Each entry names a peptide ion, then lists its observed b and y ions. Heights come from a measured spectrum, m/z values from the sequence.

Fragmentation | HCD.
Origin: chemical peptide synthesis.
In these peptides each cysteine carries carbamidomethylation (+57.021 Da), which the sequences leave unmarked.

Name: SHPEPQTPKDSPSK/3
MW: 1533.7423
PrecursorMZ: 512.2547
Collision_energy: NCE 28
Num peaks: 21
147.113 4 y1
225.098 100 b2
226.100 7 b4^2
234.145 1 y2
331.198 2 y3
379.706 4 y7^2
418.230 8 y4
430.230 1 y8^2
451.194 3 b4
494.259 1 y9^2
533.257 2 y5
542.785 87 y10^2
559.267 2 b10^2
602.783 2 b11^2
607.307 3 y11^2
655.833 70 y12^2
676.305 2 b6
758.404 12 y7
777.353 1 b7
859.452 6 y8
1084.563 17 y10

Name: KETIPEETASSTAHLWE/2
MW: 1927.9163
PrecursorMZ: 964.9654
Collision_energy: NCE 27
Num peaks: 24
148.060 5 y1
258.145 28 b2
334.140 8 y2
359.193 10 b3
447.224 5 y3
472.277 77 b4
584.283 13 y4
655.320 8 y5
698.372 5 b6
729.331 15 y13^2
741.857 100 b14^2
756.367 3 y6
798.399 97 b15^2
827.415 8 b7
843.400 5 y7
891.439 44 b16^2
928.462 5 b8
930.432 8 y8
999.499 5 b9
1001.469 3 y9
1102.516 8 y10
1231.559 5 y11
1345.648 10 b13
1457.654 41 y13

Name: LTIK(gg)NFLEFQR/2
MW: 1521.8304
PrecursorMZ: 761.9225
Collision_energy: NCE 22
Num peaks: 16
175.119 24 y1
303.178 20 y2
450.246 57 y3
570.361 45 b4
579.289 45 y4
598.315 29 y8^2
654.857 100 y9^2
684.404 15 b5
692.373 39 y5
705.380 42 y10^2
839.441 21 y6
944.556 25 b7
953.484 84 y7
1073.599 23 b8
1195.622 33 y8
1348.726 17 b10

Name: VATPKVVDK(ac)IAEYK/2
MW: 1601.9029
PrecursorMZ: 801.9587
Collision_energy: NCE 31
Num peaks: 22
147.113 49 y1
171.113 32 b2
272.160 12 b3
310.176 68 y2
439.219 7 y3
490.792 5 b9^2
510.256 25 y4
596.377 12 b6
617.856 17 y10^2
623.340 4 y5
666.382 100 y11^2
716.906 32 y12^2
752.424 4 y13^2
793.445 46 y6
908.472 23 y7
980.578 6 b9
1007.541 42 y8
1093.662 5 b10
1106.609 40 y9
1234.704 14 y10
1293.741 6 b12
1331.757 40 y11

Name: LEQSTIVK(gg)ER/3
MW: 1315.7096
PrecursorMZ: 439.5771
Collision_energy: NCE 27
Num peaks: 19
175.119 9 y1
243.134 18 b2
273.653 3 y3^2
304.162 22 y2
323.188 18 y4^2
371.193 14 b3
379.730 4 y5^2
458.225 3 b4
473.769 2 y7^2
537.799 4 y8^2
546.299 95 y3
559.272 12 b5
602.320 4 y9^2
645.368 100 y4
672.356 4 b6
758.452 15 y5
771.425 1 b7
859.500 7 y6
946.532 10 y7

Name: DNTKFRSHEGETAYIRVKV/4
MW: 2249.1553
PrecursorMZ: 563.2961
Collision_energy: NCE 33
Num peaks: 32
118.086 100 y1
173.128 26 y3^2
230.077 61 b2
230.114 9 b4^2
246.181 26 y2
307.721 13 y5^2
331.125 13 b3
389.253 35 y6^2
425.214 13 b7^2
434.534 13 b11^3
459.220 17 b4
468.216 22 b12^3
475.295 9 y8^2
493.744 35 b8^2
501.351 35 y4
558.265 43 b9^2
568.327 9 y10^2
586.776 17 b10^2
597.988 39 y15^3
614.435 100 y5
635.978 30 b16^3
640.687 43 y16^3
651.297 70 b11^2
674.369 57 y17^3
701.378 22 y12^2
701.821 65 b12^2
711.699 87 b18^3
737.339 61 b13^2
777.498 91 y6
848.535 30 y7
896.479 13 y15^2
949.583 13 y8

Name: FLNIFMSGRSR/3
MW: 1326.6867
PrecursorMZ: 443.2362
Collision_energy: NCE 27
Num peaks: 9
175.119 1 y1
261.160 6 b2
347.177 2 y6^2
375.203 3 b3
420.711 13 y7^2
477.253 13 y8^2
534.274 100 y9^2
590.816 25 y10^2
840.414 2 y7

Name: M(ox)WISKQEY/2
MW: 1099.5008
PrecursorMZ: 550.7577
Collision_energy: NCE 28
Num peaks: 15
182.081 86 y1
311.124 8 y2
334.122 56 b2
395.699 3 b6^2
439.182 12 y3
447.206 56 b3
460.221 31 b7^2
534.238 9 b4
567.277 18 y4
654.309 94 y5
662.333 9 b5
767.393 100 y6
790.392 23 b6
919.434 32 b7
953.473 19 y7

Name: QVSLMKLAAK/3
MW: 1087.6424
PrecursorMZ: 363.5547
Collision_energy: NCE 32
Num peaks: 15
147.113 93 y1
201.639 4 y4^2
218.150 72 y2
228.134 9 b2
265.687 4 y5^2
289.187 89 y3
315.166 4 b3
331.207 17 y6^2
387.749 15 y7^2
402.271 100 y4
431.265 26 y8^2
530.366 70 y5
661.407 78 y6
774.491 7 y7
861.523 7 y8

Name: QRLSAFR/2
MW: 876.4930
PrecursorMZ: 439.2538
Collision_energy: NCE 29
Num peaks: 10
175.119 73 y1
285.167 20 b2
322.187 10 y2
375.224 17 y6^2
393.224 17 y3
480.257 76 y4
485.283 12 b4
556.320 46 b5
593.341 100 y5
703.389 54 b6

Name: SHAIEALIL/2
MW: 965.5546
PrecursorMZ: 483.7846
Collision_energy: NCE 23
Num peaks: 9
132.102 16 y1
245.186 17 y2
361.695 9 b7^2
409.219 2 b4
418.237 5 b8^2
538.262 2 b5
609.299 24 b6
722.383 100 b7
835.467 22 b8